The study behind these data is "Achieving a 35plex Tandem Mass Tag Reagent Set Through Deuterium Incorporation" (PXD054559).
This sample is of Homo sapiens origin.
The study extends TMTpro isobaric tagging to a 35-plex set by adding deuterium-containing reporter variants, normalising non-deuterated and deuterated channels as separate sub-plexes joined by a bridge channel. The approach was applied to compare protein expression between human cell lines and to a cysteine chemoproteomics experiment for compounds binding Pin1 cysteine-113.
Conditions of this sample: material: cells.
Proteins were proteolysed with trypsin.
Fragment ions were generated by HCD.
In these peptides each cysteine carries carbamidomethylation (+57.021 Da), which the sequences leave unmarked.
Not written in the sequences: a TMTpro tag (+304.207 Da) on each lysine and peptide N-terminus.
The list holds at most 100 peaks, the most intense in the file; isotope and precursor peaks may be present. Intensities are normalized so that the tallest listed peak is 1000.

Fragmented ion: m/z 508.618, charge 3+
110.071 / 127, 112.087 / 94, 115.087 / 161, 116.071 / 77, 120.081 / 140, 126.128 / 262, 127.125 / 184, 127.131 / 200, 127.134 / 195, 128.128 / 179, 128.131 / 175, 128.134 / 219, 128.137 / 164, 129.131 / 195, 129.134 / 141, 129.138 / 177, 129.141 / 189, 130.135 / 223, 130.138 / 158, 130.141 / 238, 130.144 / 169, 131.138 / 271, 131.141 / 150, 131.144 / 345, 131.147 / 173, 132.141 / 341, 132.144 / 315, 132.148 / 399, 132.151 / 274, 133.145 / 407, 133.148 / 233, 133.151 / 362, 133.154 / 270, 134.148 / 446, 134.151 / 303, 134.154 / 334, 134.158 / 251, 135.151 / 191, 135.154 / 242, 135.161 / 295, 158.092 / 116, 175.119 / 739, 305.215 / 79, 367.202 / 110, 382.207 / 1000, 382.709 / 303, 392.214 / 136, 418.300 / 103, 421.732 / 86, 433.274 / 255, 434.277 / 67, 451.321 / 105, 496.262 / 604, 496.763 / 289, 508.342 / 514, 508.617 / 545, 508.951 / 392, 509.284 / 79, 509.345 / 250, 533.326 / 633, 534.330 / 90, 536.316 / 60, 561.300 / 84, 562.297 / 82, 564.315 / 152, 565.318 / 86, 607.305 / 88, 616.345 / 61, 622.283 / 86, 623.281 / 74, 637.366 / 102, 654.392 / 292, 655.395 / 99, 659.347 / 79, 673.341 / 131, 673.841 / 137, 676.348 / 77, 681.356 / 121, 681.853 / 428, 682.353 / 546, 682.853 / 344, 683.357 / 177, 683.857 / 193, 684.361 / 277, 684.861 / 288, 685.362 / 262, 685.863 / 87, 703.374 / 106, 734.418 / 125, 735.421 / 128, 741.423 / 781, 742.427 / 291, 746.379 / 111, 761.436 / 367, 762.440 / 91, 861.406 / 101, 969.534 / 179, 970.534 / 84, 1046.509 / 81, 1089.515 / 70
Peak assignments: no ion series assigned
Leading candidate: unknown
Precursor neutral mass: 1522.832 Da